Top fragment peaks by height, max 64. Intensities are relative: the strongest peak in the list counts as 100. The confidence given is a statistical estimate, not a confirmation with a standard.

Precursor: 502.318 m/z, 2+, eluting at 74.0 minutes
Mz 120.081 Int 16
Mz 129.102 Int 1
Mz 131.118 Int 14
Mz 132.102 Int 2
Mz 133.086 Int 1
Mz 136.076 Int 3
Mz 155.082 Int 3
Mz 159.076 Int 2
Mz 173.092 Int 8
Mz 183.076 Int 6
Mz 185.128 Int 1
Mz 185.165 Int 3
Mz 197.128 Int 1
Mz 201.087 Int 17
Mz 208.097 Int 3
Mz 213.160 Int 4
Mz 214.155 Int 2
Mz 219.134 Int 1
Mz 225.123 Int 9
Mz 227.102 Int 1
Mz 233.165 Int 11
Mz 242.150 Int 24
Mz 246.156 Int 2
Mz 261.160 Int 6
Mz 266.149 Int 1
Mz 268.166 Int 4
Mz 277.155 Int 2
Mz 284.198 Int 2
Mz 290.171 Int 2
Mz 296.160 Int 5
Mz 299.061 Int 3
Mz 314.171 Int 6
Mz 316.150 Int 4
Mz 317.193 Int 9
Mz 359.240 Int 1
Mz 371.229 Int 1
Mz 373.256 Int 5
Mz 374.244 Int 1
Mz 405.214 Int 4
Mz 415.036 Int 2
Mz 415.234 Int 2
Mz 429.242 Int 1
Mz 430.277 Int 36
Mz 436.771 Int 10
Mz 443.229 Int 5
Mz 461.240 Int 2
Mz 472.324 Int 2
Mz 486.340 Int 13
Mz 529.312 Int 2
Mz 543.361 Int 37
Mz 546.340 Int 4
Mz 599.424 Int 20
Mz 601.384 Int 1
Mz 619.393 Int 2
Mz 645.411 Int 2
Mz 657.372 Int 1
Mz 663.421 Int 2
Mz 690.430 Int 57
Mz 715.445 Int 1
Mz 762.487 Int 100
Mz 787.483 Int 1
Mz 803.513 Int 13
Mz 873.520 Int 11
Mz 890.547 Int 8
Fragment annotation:
mz,ion
373.256,y3 +RVV
486.340,y4 +L
599.424,y5 +L
762.487,y6 +Y
890.547,y7 +Q
242.150,b2 +LQ
405.214,b3 +Y
787.483,b6 +LLR
873.520,y7-NH3
225.123,b2-NH3
214.155,a2
546.340,int. YLLR
136.076,Imm-Y
Peptide call: LQYLLRVV, 0.99
Modified residues: none | Chemical formula: C48H82N12O11 | Cleavages seen: 6 of 7 | Source protein: Bromodomain-containing protein 4 (BRD4, O60885) | Taxon: Homo sapiens
Apparently also in the isolation window: EAIFILARA/2 at m/z 502.30, with b2 201.087, y2 246.156, b3 314.171, y3 317.193, y4 430.277, b4 461.240, y5 543.361, y6 690.430, y7 803.513

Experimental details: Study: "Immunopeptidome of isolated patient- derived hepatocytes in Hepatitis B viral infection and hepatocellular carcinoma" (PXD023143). The sample is from Homo sapiens. Conditions of this sample: extract: HLA-I bound peptides (immunoprecipitation). Enzyme field: none; sample not digested. Measured on Orbitrap Fusion Lumos (HCD).